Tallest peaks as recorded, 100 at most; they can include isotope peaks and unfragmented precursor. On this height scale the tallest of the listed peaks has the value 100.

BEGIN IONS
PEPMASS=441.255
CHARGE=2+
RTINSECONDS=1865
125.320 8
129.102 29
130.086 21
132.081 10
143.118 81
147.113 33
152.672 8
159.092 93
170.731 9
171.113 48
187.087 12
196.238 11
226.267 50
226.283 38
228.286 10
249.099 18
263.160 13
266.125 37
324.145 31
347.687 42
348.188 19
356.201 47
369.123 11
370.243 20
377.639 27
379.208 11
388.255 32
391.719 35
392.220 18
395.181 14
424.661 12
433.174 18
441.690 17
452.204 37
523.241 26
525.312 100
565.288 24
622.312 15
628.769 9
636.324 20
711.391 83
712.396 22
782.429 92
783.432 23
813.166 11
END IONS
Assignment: VAWHQLK [0.99]
PTMs: none
Elemental formula: C42H64N12O9
Monoisotopic mass: 880.4919 Da
Backbone bonds with an ion: 6 of 6
Taxon: Chlamydomonas reinhardtii
Measured neutral mass: 880.495 Da
Residues the ladder does not order: none
Assignments:
y1-H2O	129.102
y1-NH3	130.086
a2	143.118
y1	147.113
imm(W)	159.092
b2	171.113
y4++	263.160
internal HQ	266.125
internal WH	324.145
y5-NH3++	347.687
y5-NH3++ M+1	348.188
y5++	356.201
y3-H2O	370.243
internal HQL	379.208
y3	388.255
y6++	391.719
y6++ M+1	392.220
internal AWH	395.181
internal WHQ	452.204
internal AWHQ	523.241
y4	525.312
internal WHQL	565.288
b5	622.312
y5	711.391
y5 M+1	712.396
y6	782.429
y6 M+1	783.432

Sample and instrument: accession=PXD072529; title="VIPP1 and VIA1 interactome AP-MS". Species listed for the study: Synechocystis sp. PCC 6803 and Chlamydomonas reinhardtii. Experimental condition: extract: co-immunoprecipitation eluate, in-gel trypsin digest. The digesting enzyme was trypsin. Method used for fragmentation: HCD.